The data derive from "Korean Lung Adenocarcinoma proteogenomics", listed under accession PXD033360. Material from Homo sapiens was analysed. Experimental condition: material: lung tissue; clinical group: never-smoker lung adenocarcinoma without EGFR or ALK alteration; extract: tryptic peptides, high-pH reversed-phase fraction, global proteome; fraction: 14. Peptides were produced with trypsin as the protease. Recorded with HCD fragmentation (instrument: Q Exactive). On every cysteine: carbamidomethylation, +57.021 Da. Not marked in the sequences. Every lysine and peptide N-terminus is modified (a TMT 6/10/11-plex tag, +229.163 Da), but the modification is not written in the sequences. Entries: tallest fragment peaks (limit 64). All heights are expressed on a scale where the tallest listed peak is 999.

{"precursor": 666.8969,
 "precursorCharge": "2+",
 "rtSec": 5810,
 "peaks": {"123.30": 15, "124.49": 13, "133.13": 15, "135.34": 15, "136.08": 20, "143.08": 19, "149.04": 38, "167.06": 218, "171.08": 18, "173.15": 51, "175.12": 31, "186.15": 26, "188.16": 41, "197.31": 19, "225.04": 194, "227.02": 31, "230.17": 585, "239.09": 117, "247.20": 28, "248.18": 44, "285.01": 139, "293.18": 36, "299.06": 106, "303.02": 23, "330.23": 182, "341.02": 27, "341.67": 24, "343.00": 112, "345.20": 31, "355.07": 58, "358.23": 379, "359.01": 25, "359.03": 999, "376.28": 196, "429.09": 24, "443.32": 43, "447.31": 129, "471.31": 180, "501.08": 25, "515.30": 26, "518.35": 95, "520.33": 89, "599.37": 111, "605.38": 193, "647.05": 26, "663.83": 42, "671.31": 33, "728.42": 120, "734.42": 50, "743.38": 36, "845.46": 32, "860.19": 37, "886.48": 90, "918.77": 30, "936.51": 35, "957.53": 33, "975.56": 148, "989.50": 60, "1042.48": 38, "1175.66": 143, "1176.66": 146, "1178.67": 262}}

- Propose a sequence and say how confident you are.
  QLQESAAK [0.99]

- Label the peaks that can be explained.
  230.17 -> whole tag, 330.23 -> a1, 358.23 -> b1, 376.28 -> y1, 443.32 -> a2, 447.31 -> y2, 471.31 -> b2, 518.35 -> y3, 599.37 -> b3, 605.38 -> y4, 728.42 -> b4, 734.42 -> y5, 845.46 -> y6-NH3, 886.48 -> b6, 957.53 -> b7, 975.56 -> y7

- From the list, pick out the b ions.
  b1, b2, b3, b4, b6 and b7.

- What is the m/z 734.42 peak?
  The ion at m/z 734.42 is y5, corresponding to the last 5 residues (ESAAK), charge 1+.

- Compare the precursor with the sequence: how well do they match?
  The error is -1.7 ppm, given a calculated m/z of 666.8980.